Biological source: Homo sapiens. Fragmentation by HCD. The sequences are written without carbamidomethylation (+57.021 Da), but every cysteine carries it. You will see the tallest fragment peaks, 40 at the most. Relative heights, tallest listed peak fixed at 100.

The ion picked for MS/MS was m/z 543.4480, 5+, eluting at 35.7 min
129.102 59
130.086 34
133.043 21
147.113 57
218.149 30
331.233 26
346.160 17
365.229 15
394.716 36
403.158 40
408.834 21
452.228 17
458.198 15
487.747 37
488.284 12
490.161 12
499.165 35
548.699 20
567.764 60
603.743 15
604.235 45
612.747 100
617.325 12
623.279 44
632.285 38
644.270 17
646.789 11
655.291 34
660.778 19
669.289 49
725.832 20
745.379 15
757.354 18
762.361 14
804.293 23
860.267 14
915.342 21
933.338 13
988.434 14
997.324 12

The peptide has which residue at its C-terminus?
Lysine (K)

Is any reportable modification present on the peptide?
No modifications to list.

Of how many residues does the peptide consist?
It contains 23 residues.

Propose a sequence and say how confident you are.
KVHTECCHGDLLECADDRADLAK
Conf.: secure

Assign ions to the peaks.
y1-18 129.102 | y1-17 130.086 | imm C(cam) 133.043 | y1 147.113 | y2 218.149 | y3 331.233 | b3 365.229 | y7^2 394.716 | b10^3 408.834 | y8^2 452.228 | b7^2 458.198 | y9^2 487.747 | y10^2 567.764 | b10-18^2 603.743 | b10-17^2 604.235 | b10^2 612.747 | y11-18^2 623.279 | y11^2 632.285 | b11-17^2 660.778 | b11^2 669.289 | b12^2 725.832

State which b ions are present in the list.
b3, b7, b10, b11 and b12.

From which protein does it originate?
Albumin (ALB, P02768), residues 264 to 286.

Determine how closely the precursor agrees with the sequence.
The m/z calculates to 543.4484, so the error is -0.7 ppm.